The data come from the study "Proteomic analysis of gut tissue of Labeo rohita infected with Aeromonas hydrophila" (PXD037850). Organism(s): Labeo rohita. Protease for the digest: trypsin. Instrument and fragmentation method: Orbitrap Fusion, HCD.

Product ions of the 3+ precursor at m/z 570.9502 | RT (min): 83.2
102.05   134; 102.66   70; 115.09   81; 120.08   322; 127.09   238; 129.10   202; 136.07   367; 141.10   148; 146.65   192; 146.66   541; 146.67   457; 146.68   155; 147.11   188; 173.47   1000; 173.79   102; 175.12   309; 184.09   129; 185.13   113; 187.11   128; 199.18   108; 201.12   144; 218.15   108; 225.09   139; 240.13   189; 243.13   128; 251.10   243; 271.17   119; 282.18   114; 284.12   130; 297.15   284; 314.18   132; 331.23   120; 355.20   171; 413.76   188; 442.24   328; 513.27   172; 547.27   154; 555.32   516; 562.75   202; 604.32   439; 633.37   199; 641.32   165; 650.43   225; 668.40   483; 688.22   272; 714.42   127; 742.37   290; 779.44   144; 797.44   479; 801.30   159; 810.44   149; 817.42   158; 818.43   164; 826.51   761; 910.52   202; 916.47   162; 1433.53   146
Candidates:
1. APDEDC(+57.02)LLELLSHAK (confident, 99%)
Modified residues: carbamidomethylation on C6; Chemical formula: C73H119N19O26S; Backbone bonds with an ion: 11 of 14; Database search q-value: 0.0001; Residues the ladder does not order: P2-D3, E4-C6
Identified fragments: y5+ (555.32), y6+ (668.40), y7+ (797.44), y4+ (442.24), b6+ (688.22), y8+ (910.52), y1-H2O+ (129.10), y1+ (147.11), y3+ (355.20), y11-NH3++ (641.32), b7+ (801.30), y14+++ (547.27), a2+ (141.10), y7-H2O+ (779.44), y2-NH3+ (201.12), imm. E (102.05), b3+ (284.12), y2+ (218.15)